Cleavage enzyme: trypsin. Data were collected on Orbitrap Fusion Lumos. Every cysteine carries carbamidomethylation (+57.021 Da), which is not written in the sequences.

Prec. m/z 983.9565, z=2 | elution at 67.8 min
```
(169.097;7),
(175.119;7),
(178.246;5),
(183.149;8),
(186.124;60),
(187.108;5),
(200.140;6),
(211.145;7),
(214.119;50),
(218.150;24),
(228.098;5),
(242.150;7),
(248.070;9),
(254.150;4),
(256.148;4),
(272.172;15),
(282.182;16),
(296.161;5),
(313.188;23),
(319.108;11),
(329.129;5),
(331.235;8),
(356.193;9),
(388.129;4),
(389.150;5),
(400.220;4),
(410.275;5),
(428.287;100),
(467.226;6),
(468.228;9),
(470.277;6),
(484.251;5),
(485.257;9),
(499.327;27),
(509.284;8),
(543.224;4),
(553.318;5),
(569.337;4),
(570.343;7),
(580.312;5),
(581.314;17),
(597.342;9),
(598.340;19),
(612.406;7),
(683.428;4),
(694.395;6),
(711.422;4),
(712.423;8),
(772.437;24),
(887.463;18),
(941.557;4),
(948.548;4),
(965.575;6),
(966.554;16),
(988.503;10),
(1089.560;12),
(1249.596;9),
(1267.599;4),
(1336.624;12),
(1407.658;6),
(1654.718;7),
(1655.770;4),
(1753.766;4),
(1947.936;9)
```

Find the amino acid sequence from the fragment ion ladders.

Precursor m/z = 983.9565, charge = 2+, neutral mass = 1965.898 Da.

y series, reading in from the C-terminus, initial value water plus a proton (19.018):
y2 218.150: +199.132 = possibly A + K (order not shown)
y3 331.235: +113.085 = L/I
y4 428.287: +97.052 = P
y5 499.327: +71.040 = A
y6 612.406: +113.079 = L/I
y7 772.437: +160.031 = C(+57.02)
y8 887.463: +115.026 = maybe D
y9 988.503: +101.040 = T
y10 1089.560: +101.057 = T
y11 1249.596: +160.036 = C(+57.02)
y12 1336.624: +87.028 = S
y13 1407.658: +71.034 = A
y15 1654.718: +247.060 = possibly C(+57.02) + S (order not shown)
What is left from the last y ion to MH+: 312.19 = maybe R + R

For the b series, read from the N-terminus and start from a proton (1.007):
b2 214.119: +213.112 = possibly G + R, or N + V (order not shown)
b3 313.188: +99.069 = V
b4 400.220: +87.032 = S

Joining the ladders at b 400.220 and y 1407.658: 160.04 = C(+57.02)

Putting the steps together: [213.112 Da]VSCASCTT[115.026 Da]CLAPL[199.132 Da]. This is not a full sequence. Read L as L or I.

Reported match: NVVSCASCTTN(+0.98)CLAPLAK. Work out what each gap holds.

213.112 Da is NV, whose residues add up to 213.111.
115.026 Da is N(+0.98), whose residues add up to 115.027.
199.132 Da is AK, whose residues add up to 199.132.
The peptide's calculated mass is 1965.896 Da.

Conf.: secure
What each peak is:
169.097	internal-AP
183.149	internal-PL-CO
186.124	a2
187.108	internal-VS
200.140	y2-H2O
211.145	internal-PL
214.119	b2
218.150	y2
248.070	internal-SC
282.182	internal-LAP
296.161	b3-NH3
313.188	b3
319.108	internal-SCA
331.235	y3
389.150	internal-N(+0.98)CL
400.220	b4
410.275	y4-H2O
428.287	y4
499.327	y5
543.224	b5-NH3
612.406	y6
772.437	y7
887.463	y8
988.503	y9
1089.560	y10
1249.596	y11
1336.624	y12
1407.658	y13
1654.718	y15